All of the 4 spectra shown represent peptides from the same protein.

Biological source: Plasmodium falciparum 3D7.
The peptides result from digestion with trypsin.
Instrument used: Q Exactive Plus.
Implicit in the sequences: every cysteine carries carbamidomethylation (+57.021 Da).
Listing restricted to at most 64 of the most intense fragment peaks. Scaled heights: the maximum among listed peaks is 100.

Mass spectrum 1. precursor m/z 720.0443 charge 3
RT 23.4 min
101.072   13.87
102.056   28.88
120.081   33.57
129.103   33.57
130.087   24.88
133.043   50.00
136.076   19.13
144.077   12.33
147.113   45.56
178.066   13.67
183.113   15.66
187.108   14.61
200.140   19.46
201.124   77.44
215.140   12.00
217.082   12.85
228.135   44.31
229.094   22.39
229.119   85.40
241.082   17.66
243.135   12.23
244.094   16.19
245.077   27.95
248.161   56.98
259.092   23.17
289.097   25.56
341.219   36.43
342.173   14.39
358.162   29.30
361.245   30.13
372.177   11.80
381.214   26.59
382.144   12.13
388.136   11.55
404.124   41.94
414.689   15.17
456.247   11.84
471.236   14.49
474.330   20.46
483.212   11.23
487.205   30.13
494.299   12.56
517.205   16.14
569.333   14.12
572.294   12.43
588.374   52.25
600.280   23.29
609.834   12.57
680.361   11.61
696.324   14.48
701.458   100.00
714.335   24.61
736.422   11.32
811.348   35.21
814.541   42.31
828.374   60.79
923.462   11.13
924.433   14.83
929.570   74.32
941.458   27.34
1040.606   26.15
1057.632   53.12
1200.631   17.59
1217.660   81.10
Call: VEEELNNICQDILNLLTK 0.99
Peaks accounted for: {"701.458": "y(6)", "229.119": "b(2)", "1217.660": "y(10)", "201.124": "a(2)", "929.570": "y(8)", "828.374": "b(7)", "248.161": "y(2)", "1057.632": "y(9)", "588.374": "y(5)", "133.043": "immonium C(cam)", "147.113": "y(1)", "228.135": "internal LN", "814.541": "y(7)", "404.124": "internal CQD", "341.219": "internal ILN", "811.348": "b(7)-17", "129.103": "y(1)-18", "361.245": "y(3)", "487.205": "b(4)", "358.162": "b(3)", "102.056": "immonium E", "941.458": "b(8)", "1040.606": "y(9)-17", "289.097": "internal CQ", "130.087": "y(1)-17", "714.335": "b(6)", "259.092": "internal EE", "229.094": "internal NN", "474.330": "y(4)", "200.140": "internal LN-28", "241.082": "internal EE-18", "1200.631": "y(10)-17", "244.094": "internal QD", "517.205": "internal ICQD", "924.433": "b(8)-17", "696.324": "b(6)-18", "101.072": "immonium Q", "243.135": "internal EL", "215.140": "internal LT", "456.247": "internal DILN", "372.177": "internal EEL", "388.136": "internal EEE"}

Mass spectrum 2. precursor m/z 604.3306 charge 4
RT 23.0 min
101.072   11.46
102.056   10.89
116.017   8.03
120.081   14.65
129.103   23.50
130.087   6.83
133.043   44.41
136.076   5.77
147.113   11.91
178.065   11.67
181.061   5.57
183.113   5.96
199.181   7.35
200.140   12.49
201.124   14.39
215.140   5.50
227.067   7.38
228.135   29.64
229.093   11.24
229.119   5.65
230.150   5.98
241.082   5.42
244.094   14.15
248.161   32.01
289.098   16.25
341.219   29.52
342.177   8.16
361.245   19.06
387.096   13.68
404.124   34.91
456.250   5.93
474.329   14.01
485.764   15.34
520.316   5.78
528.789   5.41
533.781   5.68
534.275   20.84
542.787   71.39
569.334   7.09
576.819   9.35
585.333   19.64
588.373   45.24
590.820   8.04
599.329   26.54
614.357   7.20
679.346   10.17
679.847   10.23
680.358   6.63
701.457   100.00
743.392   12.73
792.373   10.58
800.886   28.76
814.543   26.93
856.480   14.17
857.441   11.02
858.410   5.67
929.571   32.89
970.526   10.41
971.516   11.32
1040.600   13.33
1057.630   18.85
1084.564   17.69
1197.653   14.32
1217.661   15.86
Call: KKVEEELNNICQDILNLLTK 0.99
Peaks accounted for: {"701.457": "y(6)", "542.787": "b(9)(2+)", "588.373": "y(5)", "133.043": "immonium C(cam)", "404.124": "internal CQD", "929.571": "y(8)", "248.161": "y(2)", "228.135": "internal LN", "341.219": "internal ILN", "800.886": "b(13)(2+)", "814.543": "y(7)", "599.329": "b(10)(2+)", "129.103": "b(2)(2+)", "534.275": "b(9)-17(2+)", "361.245": "y(3)", "1057.630": "y(9)", "1084.564": "b(9)", "289.098": "internal CQ", "1217.661": "y(10)", "485.764": "b(8)(2+)", "201.124": "internal VE-28", "1197.653": "b(10)", "856.480": "b(7)", "244.094": "internal QD", "474.329": "y(4)", "1040.600": "y(9)-17", "743.392": "b(6)", "200.140": "internal LN-28", "147.113": "y(1)", "101.072": "immonium Q", "229.093": "internal NN", "102.056": "immonium E", "792.373": "b(13)-17(2+)", "970.526": "b(8)", "679.847": "b(11)(2+) 13C", "679.346": "b(11)(2+)", "342.177": "internal LNN", "590.820": "b(10)-17(2+)", "614.357": "b(5)", "130.087": "y(1)-17", "230.150": "y(2)-18", "456.250": "internal DILN", "520.316": "y(9)-18(2+)", "533.781": "b(9)-18(2+)", "229.119": "internal VE", "215.140": "internal LT"}

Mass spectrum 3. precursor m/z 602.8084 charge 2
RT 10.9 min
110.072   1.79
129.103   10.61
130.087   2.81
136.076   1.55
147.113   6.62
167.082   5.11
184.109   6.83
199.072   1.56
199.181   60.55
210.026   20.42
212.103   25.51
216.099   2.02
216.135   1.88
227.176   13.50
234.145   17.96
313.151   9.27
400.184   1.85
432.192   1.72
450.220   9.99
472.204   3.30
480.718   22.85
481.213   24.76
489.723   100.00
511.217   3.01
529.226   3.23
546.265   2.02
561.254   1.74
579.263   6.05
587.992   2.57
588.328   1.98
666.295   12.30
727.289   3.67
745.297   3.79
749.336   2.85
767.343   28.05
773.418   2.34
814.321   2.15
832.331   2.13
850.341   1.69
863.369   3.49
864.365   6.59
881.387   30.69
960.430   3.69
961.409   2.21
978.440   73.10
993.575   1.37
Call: LIPNTSESESK 0.99
Peaks accounted for: {"489.723": "y(9)(2+)", "978.440": "y(9)", "199.181": "a(2)", "881.387": "y(8)", "767.343": "y(7)", "212.103": "internal PN", "481.213": "y(9)-17(2+)", "480.718": "y(9)-18(2+)", "234.145": "y(2)", "227.176": "b(2)", "666.295": "y(6)", "129.103": "y(1)-18", "450.220": "y(4)", "313.151": "internal PNT", "184.109": "internal PN-28", "147.113": "y(1)", "864.365": "y(8)-17", "579.263": "y(5)", "960.430": "y(9)-18", "863.369": "y(8)-18", "529.226": "internal PNTSE", "749.336": "y(7)-18", "130.087": "y(1)-17", "961.409": "y(9)-17", "216.099": "internal NT", "546.265": "y(10)(2+)", "216.135": "y(2)-18", "400.184": "internal PNTS", "561.254": "y(5)-18", "432.192": "y(8)-18(2+)"}

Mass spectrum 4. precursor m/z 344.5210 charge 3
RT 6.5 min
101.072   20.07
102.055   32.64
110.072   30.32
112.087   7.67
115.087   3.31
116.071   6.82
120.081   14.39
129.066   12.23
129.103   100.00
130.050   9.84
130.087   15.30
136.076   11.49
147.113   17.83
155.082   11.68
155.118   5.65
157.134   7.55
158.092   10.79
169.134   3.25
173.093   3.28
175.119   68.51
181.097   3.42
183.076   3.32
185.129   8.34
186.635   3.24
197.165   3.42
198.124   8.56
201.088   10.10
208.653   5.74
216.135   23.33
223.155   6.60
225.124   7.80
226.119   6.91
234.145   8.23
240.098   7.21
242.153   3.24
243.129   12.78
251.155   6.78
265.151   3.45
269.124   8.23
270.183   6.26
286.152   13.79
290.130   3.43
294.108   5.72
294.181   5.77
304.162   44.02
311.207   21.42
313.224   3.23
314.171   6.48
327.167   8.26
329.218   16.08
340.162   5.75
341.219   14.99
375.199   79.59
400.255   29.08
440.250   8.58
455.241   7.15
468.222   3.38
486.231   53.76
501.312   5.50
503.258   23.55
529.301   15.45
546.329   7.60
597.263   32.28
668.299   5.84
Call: SKLAEQAER 0.99
Peaks accounted for: {"375.199": "y(3)", "175.119": "y(1)", "486.231": "y(4)-17", "304.162": "y(2)", "102.055": "immonium E", "400.255": "b(4)", "503.258": "y(4)", "216.135": "b(2)", "311.207": "b(3)-18", "101.072": "immonium Q", "329.218": "b(3)", "529.301": "b(5)", "286.152": "y(2)-18", "243.129": "y(4)-18(2+)", "158.092": "y(1)-17", "201.088": "internal AE", "198.124": "b(2)-18", "185.129": "internal LA", "112.087": "immonium R-17", "157.134": "internal LA-28", "314.171": "internal LAE", "265.151": "b(5)(2+)", "183.076": "internal AE-18", "173.093": "internal AE-28", "313.224": "internal KLA"}

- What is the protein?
  14-3-3 protein I (14-3-3I, C0H4V6).

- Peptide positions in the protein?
  SKLAEQAER (18-26), KKVEEELNNICQDILNLLTK (99-118), VEEELNNICQDILNLLTK (101-118), LIPNTSESESK (120-130).

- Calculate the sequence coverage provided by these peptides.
  They cover 15% of the protein, 40 of its 262 residues.